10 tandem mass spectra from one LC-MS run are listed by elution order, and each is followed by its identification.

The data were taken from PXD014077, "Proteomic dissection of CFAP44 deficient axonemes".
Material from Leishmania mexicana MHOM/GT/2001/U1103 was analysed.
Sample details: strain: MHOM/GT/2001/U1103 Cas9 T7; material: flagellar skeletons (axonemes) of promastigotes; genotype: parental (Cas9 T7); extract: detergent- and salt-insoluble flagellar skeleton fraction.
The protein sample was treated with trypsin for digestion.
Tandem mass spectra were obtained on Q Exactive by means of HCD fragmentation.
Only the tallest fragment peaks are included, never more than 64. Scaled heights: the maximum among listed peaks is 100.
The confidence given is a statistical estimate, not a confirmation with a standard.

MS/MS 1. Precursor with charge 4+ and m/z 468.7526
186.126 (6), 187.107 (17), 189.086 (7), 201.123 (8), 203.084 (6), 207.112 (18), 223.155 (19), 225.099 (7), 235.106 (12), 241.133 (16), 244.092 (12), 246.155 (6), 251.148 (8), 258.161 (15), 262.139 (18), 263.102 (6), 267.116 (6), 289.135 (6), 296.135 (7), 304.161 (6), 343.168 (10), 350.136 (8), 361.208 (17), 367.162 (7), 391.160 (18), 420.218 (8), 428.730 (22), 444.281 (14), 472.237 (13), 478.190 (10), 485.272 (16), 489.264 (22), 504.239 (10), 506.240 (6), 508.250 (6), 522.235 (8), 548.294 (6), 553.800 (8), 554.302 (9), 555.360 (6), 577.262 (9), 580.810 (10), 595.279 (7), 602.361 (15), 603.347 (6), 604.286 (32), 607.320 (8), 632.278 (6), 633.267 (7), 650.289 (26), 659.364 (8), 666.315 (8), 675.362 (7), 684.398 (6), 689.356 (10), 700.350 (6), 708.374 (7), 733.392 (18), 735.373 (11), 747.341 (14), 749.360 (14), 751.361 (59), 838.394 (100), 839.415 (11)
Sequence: ASHIDAAVHIGPHSFRR selected as M+1, very likely
Modified residues: none; Formula: C82H127N29O22; Protein match: Uncharacterized protein (LMXM_31_0380, E9B2F9); Position in protein: 71-87; Organism: Leishmania mexicana
Peaks accounted for: b(6)-H2O++ (289.14), b(3) (296.14), y(7)-NH3++ (420.22), y(7)++ (428.73), y(8)++ (485.27), b(5)-H2O (506.24), y(4)-NH3 (548.29), y(9)++ (553.80), y(9)++ 13C (554.30), b(6)-H2O (577.26), b(6) (595.28), b(7) (666.32), y(7)-NH3 (839.42)

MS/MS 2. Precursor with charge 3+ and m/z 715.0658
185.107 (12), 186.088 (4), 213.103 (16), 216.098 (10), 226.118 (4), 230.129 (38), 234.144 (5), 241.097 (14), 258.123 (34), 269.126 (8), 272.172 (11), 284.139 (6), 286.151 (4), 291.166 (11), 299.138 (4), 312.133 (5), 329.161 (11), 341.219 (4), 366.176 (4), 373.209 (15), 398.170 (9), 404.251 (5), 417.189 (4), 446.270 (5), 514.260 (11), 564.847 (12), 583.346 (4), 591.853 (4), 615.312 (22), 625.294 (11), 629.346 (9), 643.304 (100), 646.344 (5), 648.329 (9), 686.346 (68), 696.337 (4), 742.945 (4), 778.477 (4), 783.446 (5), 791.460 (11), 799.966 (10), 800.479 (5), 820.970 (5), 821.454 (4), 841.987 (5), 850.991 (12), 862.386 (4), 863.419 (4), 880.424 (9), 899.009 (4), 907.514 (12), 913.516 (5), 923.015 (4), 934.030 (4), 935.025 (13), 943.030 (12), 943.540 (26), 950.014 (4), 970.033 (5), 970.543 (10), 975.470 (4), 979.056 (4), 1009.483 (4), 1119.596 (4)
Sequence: WAANTNTALAPPRPPRRPR selected as M+1, very likely
Modified residues: none; Formula: C94H152N34O24; Protein match: Flagellar radial spoke protein-like (LMXM_08_29_0660, E9AM12); Position in protein: 79-97; Organism: Leishmania mexicana
Peaks accounted for: a(2) (230.13), b(2) (258.12), y(2) (272.17), b(3) (329.16), y(5)++ (341.22), y(9)++ (564.85), y(10)-NH3++ (591.85), y(13)++ (742.95), y(6) (778.48), y(14)-NH3++ (791.46), y(14)++ (799.97), y(15)-NH3++ (841.99), y(16)-NH3++ (899.01), y(16)++ (907.51), y(17)-H2O++ (934.03), y(17)++ (943.03), y(17)++ 13C (943.54), y(18)-NH3++ (970.03)

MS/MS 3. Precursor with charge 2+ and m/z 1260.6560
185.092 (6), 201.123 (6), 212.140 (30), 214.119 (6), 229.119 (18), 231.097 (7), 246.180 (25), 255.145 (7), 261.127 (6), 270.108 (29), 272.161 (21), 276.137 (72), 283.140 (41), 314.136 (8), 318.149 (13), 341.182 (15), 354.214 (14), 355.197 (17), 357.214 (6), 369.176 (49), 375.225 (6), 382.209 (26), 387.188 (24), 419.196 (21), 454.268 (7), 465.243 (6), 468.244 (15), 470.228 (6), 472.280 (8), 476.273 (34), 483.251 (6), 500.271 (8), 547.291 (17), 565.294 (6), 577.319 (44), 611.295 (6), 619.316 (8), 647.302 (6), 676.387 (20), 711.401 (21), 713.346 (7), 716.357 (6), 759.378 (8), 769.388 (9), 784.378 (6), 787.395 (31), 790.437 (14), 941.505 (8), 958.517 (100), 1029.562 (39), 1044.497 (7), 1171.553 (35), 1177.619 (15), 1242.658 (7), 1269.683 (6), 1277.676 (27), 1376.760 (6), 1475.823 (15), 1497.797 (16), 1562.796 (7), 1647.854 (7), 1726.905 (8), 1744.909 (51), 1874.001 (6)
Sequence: VETGIM[+15.9949]KPGDVVTFAPANVTTEVK selected as M+1, near certain
Modified residues: oxidation on M6; Formula: C111H183N27O37S
Peaks accounted for: a(2) (201.12), internal-NV (214.12), b(2) (229.12), internal-ET (231.10), y(2) (246.18), internal-IM[+15.9949] (261.13), internal-PGD (270.11), internal-TGI (272.16), internal-M[+15.9949]K (276.14), internal-PAN (283.14), internal-GIM[+15.9949] (318.15), y(3)-H2O (357.21), b(4)-H2O (369.18), y(3) (375.23), internal-PANV (382.21), b(4) (387.19), internal-TGIM[+15.9949] (419.20), internal-PGDVV (468.24), a(5) (472.28), y(4) (476.27), b(5) (500.27), y(5) (577.32), a(6) (619.32), b(6) (647.30), y(6) (676.39), b(7)-CH4SO (711.40), y(15)-NH3++ (787.40), y(7) (790.44), y(9)-NH3 (941.51), y(9) (958.52), y(10) (1029.56), b(10) (1044.50), b(12) (1242.66), y(12) (1277.68), y(13) (1376.76), y(14) (1475.82), b(15)-CH4SO (1497.80), y(16) (1647.85), y(17)-H2O (1726.91), y(17) (1744.91)

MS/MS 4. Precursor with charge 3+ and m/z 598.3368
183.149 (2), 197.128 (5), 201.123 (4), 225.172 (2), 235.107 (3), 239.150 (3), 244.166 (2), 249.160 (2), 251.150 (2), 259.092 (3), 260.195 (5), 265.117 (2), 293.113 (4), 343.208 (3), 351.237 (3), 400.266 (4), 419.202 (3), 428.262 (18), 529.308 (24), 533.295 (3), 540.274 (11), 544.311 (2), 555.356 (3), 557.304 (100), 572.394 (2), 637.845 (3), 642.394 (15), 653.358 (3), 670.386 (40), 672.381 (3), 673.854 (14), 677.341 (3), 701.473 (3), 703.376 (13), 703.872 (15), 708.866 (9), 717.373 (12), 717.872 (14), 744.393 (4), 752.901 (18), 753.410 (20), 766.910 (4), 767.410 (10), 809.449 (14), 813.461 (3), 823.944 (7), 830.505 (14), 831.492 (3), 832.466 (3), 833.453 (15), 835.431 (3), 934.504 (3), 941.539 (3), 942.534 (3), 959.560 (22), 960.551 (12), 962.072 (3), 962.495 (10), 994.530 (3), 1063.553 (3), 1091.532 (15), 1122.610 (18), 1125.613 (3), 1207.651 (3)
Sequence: RISAEIYEEVRSVLK selected as M+1, near certain
Modified residues: none; Formula: C79H134N22O25
Peaks accounted for: internal-IS (201.12), internal-EE (259.09), y(2) (260.20), internal-YE-CO (265.12), internal-YE (293.11), internal-VRS (343.21), y(6)++ (351.24), a(4) (400.27), b(4) (428.26), a(5) (529.31), b(5)-NH3 (540.27), b(5) (557.30), a(6) (642.39), b(6)-NH3 (653.36), b(6) (670.39), b(11)++ (673.85), y(6) (701.47), b(12)-NH3++ (708.87), b(12)++ (717.37), b(12)++ 13C (717.87), y(13)-H2O++ (752.90), y(13)-NH3++ (753.41), b(13)++ (766.91), b(13)++ 13C (767.41), y(14)-H2O++ (809.45), y(7) (830.51), b(7) (833.45), a(8) (934.50), y(8)-H2O (941.54), y(8)-NH3 (942.53), y(8) (959.56), b(8) (962.50), b(9) (1091.53), y(9) (1122.61)

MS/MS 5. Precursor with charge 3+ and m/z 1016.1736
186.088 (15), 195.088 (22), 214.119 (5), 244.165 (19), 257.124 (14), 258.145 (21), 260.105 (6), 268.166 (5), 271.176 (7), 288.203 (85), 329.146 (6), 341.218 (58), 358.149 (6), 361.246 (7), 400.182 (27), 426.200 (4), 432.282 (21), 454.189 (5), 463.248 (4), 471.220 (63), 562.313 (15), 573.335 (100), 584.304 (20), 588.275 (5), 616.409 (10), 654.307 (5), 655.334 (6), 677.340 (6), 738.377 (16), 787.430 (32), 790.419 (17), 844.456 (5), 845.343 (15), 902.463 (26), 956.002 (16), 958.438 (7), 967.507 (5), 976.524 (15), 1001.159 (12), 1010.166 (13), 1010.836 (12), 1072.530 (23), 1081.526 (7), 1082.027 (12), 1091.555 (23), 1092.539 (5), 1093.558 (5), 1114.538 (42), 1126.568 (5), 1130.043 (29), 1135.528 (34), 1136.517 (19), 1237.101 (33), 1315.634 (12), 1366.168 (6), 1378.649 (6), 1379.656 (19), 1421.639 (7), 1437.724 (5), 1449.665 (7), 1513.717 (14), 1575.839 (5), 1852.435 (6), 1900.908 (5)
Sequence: TGVMQAFREDTAAAVNIRPDDVDVGEIR selected as M+1, very likely
Modified residues: none; Formula: C128H209N39O45S; Protein match: Mitotubule-associated protein Gb4 (LMXM_26_1950, E9AYH5); Organism: Leishmania mexicana
Peaks accounted for: internal-VN (214.12), b(3) (258.15), internal-MQ (260.11), y(2)-NH3 (271.18), y(2) (288.20), y(5) (573.34), b(6) (588.28), b(12)++ (654.31), y(7) (787.43), y(8) (902.46), y(18)++ (956.00), p-NH3+++ (1010.17), b(20)++ (1072.53), y(10) (1114.54), b(21)++ (1130.04), b(10) (1135.53), b(23)++ (1237.10), b(13) (1378.65), b(26)++ (1379.66), b(14) (1449.67)

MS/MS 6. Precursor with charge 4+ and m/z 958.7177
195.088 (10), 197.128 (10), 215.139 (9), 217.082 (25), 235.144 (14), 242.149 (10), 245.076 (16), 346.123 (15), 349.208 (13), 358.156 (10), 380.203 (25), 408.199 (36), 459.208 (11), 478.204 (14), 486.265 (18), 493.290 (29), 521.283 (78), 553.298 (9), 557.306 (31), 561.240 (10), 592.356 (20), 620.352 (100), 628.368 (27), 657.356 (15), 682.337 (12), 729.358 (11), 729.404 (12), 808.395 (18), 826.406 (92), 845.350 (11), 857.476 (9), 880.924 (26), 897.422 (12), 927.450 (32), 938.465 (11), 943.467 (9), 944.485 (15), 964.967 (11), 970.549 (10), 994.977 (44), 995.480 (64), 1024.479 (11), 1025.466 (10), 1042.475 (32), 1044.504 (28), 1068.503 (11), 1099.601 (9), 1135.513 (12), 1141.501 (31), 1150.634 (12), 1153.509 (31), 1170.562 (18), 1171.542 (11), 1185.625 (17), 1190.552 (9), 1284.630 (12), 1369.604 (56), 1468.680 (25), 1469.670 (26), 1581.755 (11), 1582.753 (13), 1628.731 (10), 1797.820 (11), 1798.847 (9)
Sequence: AAAGHLVPMPSRNVDEDIDVLTDELQDTPGDAHTTK selected as M+3, very likely
Modified residues: none; Formula: C161H258N46O60S; Protein match: Leucine rich repeat protein (LMXM_28_1990, E9B018); Position in protein: 504-539; Organism: Leishmania mexicana
Peaks accounted for: internal-GH (195.09), internal-VP (197.13), internal-LT (215.14), internal-TD (217.08), internal-LQ (242.15), internal-DE (245.08), internal-TDE (346.12), y(3) (349.21), a(5) (380.20), b(5) (408.20), internal-LTDE (459.21), internal-PGDAH (478.20), y(4) (486.27), a(6) (493.29), b(6) (521.28), y(5) (557.31), a(7) (592.36), b(7) (620.35), y(7) (729.36), y(8)-H2O (808.40), y(8) (826.41), b(17)++ (880.92), y(9) (927.45), b(19)++ (994.98), b(19)++ 13C (995.48), y(10)-H2O (1024.48), y(10)-NH3 (1025.47), y(10) (1042.48), b(20)++ (1044.50), y(11)-NH3 (1153.51), y(15) (1628.73)

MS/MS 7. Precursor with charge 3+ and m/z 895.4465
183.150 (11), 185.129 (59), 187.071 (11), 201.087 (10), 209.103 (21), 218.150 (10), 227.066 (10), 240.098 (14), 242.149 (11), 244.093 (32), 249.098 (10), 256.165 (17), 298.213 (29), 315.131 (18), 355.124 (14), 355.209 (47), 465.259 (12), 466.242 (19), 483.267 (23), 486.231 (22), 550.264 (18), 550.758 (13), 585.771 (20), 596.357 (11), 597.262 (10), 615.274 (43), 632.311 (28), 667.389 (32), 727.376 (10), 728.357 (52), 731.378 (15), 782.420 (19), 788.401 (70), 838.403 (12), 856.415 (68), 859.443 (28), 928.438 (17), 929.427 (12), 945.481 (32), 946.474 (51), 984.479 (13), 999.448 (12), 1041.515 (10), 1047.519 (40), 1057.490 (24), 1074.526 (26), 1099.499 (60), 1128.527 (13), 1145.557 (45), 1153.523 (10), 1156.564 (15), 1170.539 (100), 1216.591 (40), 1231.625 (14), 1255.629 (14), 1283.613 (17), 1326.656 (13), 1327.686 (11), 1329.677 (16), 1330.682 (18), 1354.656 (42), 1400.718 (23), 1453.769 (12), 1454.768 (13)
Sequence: ERAEELQQDAIALAAEYDALQHAK selected as M+1, near certain
Modified residues: none; Formula: C115H183N33O41; Protein match: Uncharacterized protein (LMXM_27_2170, E9AZC3); Position in protein: 1016-1039; Organism: Leishmania mexicana
Peaks accounted for: internal-AI (185.13), internal-DA (187.07), internal-AE (201.09), internal-HA (209.10), y(2) (218.15), internal-LQ (242.15), internal-QD (244.09), internal-AIA (256.17), internal-IAL (298.21), internal-QDA (315.13), y(3) (355.21), y(4)-H2O (465.26), y(4)-NH3 (466.24), y(4) (483.27), b(4) (486.23), b(10)++ (585.77), y(5) (596.36), b(5)-H2O (597.26), b(5) (615.27), y(6) (667.39), b(6) (728.36), y(7) (782.42), b(7)-H2O (838.40), b(7) (856.42), y(8) (945.48), b(8) (984.48), y(9)-NH3 (1057.49), y(9) (1074.53), b(9) (1099.50), y(10)-NH3 (1128.53), y(10) (1145.56), b(10)-NH3 (1153.52), b(21)-NH3++ (1156.56), b(10) (1170.54), y(11) (1216.59), a(11) (1255.63), b(11) (1283.61), a(12) (1326.66), y(12) (1329.68), y(12) 13C (1330.68), b(12) (1354.66), y(13) (1400.72)

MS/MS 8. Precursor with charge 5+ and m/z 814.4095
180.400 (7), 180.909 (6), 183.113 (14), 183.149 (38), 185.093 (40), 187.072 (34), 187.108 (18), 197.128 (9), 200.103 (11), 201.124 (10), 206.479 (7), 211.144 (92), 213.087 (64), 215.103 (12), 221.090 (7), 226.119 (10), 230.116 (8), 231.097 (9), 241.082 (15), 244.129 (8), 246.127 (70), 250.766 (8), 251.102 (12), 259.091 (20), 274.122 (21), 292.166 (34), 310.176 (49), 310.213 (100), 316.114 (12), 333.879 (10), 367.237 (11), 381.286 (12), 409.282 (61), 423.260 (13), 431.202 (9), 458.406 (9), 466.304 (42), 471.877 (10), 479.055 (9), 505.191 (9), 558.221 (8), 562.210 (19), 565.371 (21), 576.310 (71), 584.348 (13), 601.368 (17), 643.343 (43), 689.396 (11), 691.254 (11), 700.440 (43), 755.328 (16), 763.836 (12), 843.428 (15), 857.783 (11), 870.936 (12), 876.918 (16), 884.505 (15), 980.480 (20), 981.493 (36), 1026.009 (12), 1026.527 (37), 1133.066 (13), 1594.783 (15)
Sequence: YKPLVVPSPDYGEEEVDVAQLTTDRWVHAEGYIYK selected as M+1, very likely
Modified residues: none; Formula: C187H276N44O58; Protein match: Flagellar radial spoke protein (LMXM_13_0430, E9AP67); Position in protein: 335-369; Organism: Leishmania mexicana
Peaks accounted for: b(2) (292.17), y(2) (310.18), internal-PLV (310.21), internal-GEE (316.11), internal-PLVV (409.28), y(3) (423.26), internal-PDYGE (562.21), b(5)-NH3 (584.35), b(5) (601.37), y(5) (643.34), internal-PDYGEE (691.25), b(6) (700.44), y(7) (843.43), y(8) (980.48), y(16)-H2O++ (981.49), y(17)++ (1026.01), y(19)++ (1133.07)

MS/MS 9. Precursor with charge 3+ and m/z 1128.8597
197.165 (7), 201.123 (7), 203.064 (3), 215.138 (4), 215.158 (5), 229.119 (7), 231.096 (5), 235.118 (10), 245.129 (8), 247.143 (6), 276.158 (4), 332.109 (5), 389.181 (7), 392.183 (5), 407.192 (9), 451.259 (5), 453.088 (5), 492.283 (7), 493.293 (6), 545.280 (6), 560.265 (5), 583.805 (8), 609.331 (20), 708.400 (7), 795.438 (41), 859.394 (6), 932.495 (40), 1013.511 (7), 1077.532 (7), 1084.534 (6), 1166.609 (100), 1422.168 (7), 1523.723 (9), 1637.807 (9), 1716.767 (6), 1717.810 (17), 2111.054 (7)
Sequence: KYDLLSDELMTEVEGFC[+57.0215]ADPHHSVSALYR selected as M+2, very likely
Modified residues: carbamidomethylation on C17; Formula: C148H224N38O49S2; Protein match: Dynein heavy chain (LMXM_33_0410, E9B4K9); Position in protein: 194-222; Organism: Leishmania mexicana
Peaks accounted for: internal-LS (201.12), internal-SD (203.06), internal-DL (229.12), internal-TE (231.10), internal-PH (235.12), internal-LM (245.13), internal-SDE (332.11), b(3)-H2O (389.18), internal-YDL (392.18), b(3) (407.19), y(3) (451.26), y(10)++ (583.81), y(5) (609.33), y(6) (708.40), y(7) (795.44), y(8) (932.50), b(9) (1077.53), y(10) (1166.61), y(15) (1716.77)

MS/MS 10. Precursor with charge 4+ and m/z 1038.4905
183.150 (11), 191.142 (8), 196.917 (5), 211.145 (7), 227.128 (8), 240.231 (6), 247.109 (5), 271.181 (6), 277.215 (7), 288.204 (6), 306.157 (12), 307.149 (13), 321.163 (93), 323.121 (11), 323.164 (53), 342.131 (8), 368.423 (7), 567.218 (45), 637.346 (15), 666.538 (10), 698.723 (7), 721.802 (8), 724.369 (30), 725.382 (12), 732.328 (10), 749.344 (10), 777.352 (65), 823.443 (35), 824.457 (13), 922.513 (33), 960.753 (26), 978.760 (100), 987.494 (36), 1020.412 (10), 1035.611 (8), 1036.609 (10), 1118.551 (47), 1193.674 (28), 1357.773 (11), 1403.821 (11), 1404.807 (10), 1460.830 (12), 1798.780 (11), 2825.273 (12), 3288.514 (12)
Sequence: HGDQEPLPIMPEDSMQTGYGSC[+57.0215]QEGPLGTIVVSWYLR selected as M+3, very likely
Modified residues: carbamidomethylation on C22; Formula: C181H275N47O59S3; Protein match: C2 domain-containing protein (LMXM_14_1440, E9APZ2); Position in protein: 193-229; Organism: Leishmania mexicana
Peaks accounted for: internal-PL-CO (183.15), internal-PL (211.15), y(2)-NH3 (271.18), y(2) (288.20), internal-PED (342.13), b(5) (567.22), y(4) (637.35), y(5) (724.37), b(7) (777.35), y(6) (823.44), y(7) (922.51), b(9) (987.49), y(8) (1035.61), y(8) 13C (1036.61), b(10) (1118.55), y(10) (1193.67), y(12) (1403.82), y(13) (1460.83)